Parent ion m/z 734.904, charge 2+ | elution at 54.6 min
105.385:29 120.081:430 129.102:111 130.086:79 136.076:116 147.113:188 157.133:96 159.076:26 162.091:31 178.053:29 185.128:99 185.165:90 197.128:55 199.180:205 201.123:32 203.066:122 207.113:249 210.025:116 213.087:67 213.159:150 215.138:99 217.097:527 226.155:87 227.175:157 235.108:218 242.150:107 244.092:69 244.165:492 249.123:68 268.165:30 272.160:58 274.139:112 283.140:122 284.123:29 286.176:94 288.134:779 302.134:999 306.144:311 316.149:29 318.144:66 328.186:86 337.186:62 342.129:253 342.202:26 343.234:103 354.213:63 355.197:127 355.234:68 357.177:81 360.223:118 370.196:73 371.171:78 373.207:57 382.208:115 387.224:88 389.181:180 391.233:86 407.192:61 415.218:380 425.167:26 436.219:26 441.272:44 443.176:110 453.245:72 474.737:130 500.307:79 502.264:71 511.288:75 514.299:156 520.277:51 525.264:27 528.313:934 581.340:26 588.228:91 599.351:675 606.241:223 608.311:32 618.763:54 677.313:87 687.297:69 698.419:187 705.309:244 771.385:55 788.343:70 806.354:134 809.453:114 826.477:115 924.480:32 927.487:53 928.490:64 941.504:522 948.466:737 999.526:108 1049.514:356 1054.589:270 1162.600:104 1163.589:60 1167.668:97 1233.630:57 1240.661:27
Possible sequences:
1. SDVLLDQVAPANVK (99%)
Modifications: none; Theoretical neutral mass: 1467.7933 Da; Cleavages seen: 8 of 13; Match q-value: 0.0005; Protein: Uncharacterized protein (PLOB_00002557, A0ABN8N821); Position in protein: 41-54; Observed mass: 1467.793 Da
Peaks accounted for: 129.102 (y1-H2O), 130.086 (y1-NH3), 147.113 (y1), 203.066 (b2), 268.165 (VAP internal), 274.139 (a3), 283.140 (PAN internal), 284.123 (b3-H2O), 302.134 (b3), 328.186 (DVL internal), 342.202 (LLD internal), 357.177 (LDQ internal), 360.223 (y3), 382.208 (PANV internal), 387.224 (a4), 415.218 (b4), 441.272 (DVLL internal), 511.288 (y5-NH3), 599.351 (y6), 698.419 (y7), 771.385 (b7), 809.453 (y8-NH3), 826.477 (y8), 1054.589 (y10), 1167.668 (y11)

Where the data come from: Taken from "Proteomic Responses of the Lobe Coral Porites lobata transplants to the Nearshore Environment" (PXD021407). Species sampled: Porites lobata. The sample: material: coral fragment; extract: host S9 post-mitochondrial protein fraction, tryptic digest. The sample was digested using trypsin. Data were collected with HCD fragmentation on Q Exactive.